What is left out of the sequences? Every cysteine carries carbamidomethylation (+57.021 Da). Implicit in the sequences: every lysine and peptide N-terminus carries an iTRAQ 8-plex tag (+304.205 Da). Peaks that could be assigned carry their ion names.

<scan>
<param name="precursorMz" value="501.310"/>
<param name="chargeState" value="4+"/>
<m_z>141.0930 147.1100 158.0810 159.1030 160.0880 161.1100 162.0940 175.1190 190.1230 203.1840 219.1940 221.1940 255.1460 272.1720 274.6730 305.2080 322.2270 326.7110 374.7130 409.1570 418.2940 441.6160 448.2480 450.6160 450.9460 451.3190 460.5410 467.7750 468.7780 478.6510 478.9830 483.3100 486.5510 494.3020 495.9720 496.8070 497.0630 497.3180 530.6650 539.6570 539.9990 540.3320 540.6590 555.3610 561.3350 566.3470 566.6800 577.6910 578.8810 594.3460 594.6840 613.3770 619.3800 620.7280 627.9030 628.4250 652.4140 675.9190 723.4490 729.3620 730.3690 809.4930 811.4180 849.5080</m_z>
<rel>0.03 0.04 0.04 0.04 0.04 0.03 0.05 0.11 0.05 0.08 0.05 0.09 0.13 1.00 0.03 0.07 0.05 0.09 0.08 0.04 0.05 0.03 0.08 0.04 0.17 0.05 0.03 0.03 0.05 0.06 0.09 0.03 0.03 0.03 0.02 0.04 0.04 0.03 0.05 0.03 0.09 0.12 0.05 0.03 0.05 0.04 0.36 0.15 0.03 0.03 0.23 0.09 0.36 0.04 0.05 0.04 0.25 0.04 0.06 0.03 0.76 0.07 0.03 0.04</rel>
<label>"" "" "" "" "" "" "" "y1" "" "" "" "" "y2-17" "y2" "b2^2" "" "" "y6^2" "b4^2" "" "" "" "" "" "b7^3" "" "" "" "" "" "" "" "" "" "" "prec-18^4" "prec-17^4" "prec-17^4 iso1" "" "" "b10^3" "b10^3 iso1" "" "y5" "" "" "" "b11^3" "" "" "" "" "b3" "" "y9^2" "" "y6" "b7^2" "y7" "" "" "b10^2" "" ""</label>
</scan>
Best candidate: SRAEVKAPGIIPR
Reliability: 90%
Modifications: only the fixed ones
Monoisotopic mass: 2001.2309 Da
Intensity explained: 48%
Backbone bonds with an ion: 9 of 12
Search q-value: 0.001

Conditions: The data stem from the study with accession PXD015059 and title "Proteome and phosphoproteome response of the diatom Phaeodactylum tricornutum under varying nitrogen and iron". Origin (species): Phaeodactylum tricornutum. Experimental condition: material: cells. The enzyme used for digestion was trypsin. The measurements were made on LTQ Orbitrap Velos.